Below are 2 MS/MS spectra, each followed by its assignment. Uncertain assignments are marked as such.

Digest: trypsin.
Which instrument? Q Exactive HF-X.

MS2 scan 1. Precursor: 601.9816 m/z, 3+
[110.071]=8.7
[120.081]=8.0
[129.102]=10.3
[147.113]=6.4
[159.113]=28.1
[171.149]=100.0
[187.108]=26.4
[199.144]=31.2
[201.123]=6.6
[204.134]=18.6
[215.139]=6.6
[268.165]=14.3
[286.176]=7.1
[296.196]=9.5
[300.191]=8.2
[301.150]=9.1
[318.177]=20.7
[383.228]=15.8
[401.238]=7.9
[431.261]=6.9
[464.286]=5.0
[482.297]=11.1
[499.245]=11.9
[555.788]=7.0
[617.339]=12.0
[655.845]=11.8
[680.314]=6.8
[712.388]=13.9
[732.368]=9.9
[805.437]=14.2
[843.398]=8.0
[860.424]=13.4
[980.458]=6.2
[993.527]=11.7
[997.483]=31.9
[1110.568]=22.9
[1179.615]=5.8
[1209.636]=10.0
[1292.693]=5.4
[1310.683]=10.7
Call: NHQLTVTRGSQKDYR as its M+1 isotope [very low]; else N[Deamidated]HQLTVTRGSQKDYR [very low]
The extra dalton could be deamidation or an isotope peak.
Peak labels for the first candidate: 110.07 [imm(H)], 555.79 [y9++], 655.85 [y11++], 712.39 [y12++], 1110.57 [y9], 1209.64 [y10], 1310.68 [y11]

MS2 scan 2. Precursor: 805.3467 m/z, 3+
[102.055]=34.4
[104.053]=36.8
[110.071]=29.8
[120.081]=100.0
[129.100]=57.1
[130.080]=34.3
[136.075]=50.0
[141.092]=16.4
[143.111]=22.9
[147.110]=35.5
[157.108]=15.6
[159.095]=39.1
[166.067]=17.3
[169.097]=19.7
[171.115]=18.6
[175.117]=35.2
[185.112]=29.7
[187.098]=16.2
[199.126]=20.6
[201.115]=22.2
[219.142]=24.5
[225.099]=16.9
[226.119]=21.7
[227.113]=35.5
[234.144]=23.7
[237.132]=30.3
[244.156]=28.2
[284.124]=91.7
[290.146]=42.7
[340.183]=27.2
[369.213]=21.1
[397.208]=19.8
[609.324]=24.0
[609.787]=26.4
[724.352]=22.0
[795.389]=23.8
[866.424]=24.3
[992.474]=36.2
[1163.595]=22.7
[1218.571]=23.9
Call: IPGTC[Carbamidomethyl]C[Carbamidomethyl]DTC[Carbamidomethyl]EEPEC[Carbamidomethyl]KDITAR as its M+2 isotope [low]
Peak labels: 102.06 [imm(E)], 157.11 [y1-H2O], 175.12 [y1], 369.21 [b4], 609.79 [y10++], 992.47 [y8], 1218.57 [y10]